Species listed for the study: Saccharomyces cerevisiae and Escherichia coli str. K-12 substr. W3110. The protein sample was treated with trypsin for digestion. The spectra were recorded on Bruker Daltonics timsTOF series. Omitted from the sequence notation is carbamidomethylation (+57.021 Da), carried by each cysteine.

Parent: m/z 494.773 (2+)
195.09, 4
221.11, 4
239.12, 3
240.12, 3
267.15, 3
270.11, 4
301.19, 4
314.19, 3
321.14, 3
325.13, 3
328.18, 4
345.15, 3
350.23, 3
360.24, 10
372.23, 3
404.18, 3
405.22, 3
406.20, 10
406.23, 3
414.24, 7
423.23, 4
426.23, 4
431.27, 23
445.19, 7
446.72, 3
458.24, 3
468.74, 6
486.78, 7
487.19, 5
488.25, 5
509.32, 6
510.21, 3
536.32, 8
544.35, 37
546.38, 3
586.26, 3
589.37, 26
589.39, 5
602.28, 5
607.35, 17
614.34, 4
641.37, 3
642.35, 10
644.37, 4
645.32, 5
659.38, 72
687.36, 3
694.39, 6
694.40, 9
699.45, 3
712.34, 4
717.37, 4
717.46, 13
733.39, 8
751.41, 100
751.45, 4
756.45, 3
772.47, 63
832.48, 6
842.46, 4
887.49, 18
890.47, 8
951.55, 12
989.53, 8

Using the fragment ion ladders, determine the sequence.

In neutral form, the 2+ precursor at m/z 494.773 has a mass of 987.531 Da.

Stepping through the y ions from the C-terminus, beginning from water plus a proton (19.018):
y? 360.24: +341.22 = unidentified residues
y? 431.27: +71.03 = A
y? 544.35: +113.08 = L/I
y? 659.38: +115.03 = D
y? 772.47: +113.09 = L/I
y? 887.49: +115.02 = D
Step from the final y ion to the whole peptide (MH+): 101.05 = T

Together the steps give TDLDLA(341.22 Da), with each open stretch written as its mass. Read L as L or I.

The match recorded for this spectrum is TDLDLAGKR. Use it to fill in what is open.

GKR weighs 341.218, for the gap of 341.22.
Total: 987.535 Da calculated, 987.531 Da from the precursor.

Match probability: 99%
Matched peaks:
| m/z | ion |
|---|---|
| 659.38 | y6 |
| 772.47 | y7 |
| 544.35 | y5 |
| 431.27 | y4 |
| 887.49 | y8 |
| 360.24 | y3 |
| 642.35 | y6-17 |
| 445.19 | b4 |
| 414.24 | y4-17 |
| 641.37 | y6-18 |